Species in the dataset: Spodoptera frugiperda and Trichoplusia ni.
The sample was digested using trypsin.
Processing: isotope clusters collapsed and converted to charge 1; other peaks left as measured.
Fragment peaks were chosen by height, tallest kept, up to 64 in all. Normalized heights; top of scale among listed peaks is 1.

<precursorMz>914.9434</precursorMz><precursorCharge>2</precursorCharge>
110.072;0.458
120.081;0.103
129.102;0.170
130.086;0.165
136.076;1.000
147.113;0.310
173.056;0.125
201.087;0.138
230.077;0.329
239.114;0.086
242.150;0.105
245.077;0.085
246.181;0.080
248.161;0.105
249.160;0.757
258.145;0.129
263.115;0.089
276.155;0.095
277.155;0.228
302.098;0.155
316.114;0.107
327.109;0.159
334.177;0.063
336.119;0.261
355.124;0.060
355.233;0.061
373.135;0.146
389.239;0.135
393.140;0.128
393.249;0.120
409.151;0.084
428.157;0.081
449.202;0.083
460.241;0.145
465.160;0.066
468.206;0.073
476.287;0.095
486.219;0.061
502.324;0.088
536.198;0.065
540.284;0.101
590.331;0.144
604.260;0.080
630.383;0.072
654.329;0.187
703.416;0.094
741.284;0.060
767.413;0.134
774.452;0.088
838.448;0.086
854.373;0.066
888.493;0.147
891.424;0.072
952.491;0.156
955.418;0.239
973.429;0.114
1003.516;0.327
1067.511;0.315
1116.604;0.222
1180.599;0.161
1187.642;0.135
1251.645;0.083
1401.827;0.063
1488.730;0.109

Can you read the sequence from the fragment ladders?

Precursor: m/z 914.9434; charge: 2+; neutral mass: 1827.872 Da.

Starting from water plus a proton (19.018), the y series reads from the C-terminus:
y1 147.113: +128.095 = K
y2 246.181: +99.068 = V
y3 393.249: +147.068 = F
y4 540.284: +147.035 = M(+15.99)
y5 654.329: +114.045 = N
y6 767.413: +113.084 = L/I
y7 838.448: +71.035 = A
y8 952.491: +114.043 = N
y9 1067.511: +115.020 = D
y10 1180.599: +113.088 = L/I
y11 1251.645: +71.046 = A
Intact peptide (MH+) less the final y ion: 577.23 = a stretch of undetermined residues

In the b series, reading runs from the N-terminus and begins at a proton (1.007):
b2 277.155: +276.148 = a gap that could be L/I + Y
b3 334.177: +57.022 = G
b4 449.202: +115.025 = D

Joining the ladders at b 449.202 and y 1251.645: 129.04 = E

Reading, N- to C-terminus: <gap 276.148>GDEALDNALNM(ox)FVK (unresolved stretches are given as masses). L stands for leucine or isoleucine, which have the same mass.

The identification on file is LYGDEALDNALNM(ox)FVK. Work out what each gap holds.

LY accounts for the 276.148 gap (calc. 276.147).
Peptide mass: 1827.871 Da (calculated).

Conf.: 0.99
Explained peaks: {"y1": 147.113, "y2": 246.181, "y3": 393.249, "y4": 540.284, "y5": 654.329, "y6": 767.413, "y7": 838.448, "y8": 952.491, "y9": 1067.511, "y10": 1180.599, "y11": 1251.645, "b2": 277.155, "b3": 334.177, "b4": 449.202, "y1-H2O": 129.102, "y1-NH3": 130.086, "y4-CH4SO": 476.287, "y5-CH4SO": 590.331, "y6-CH4SO": 703.416, "y7-CH4SO": 774.452, "y8-CH4SO": 888.493, "y9-CH4SO": 1003.516, "y10-CH4SO": 1116.604, "y11-CH4SO": 1187.642, "y14-CH4SO": 1488.730, "b9-H2O": 973.429, "a2": 249.160, "int GD": 173.056, "int EA": 201.087, "int DN": 230.077, "int DE": 245.077, "int GDE": 302.098, "int DEA": 316.114, "int YGD": 336.119, "int GDEA": 373.135, "int NM(ox)F": 409.151, "int YGDE": 465.160, "imm. F": 120.081, "imm. Y": 136.076}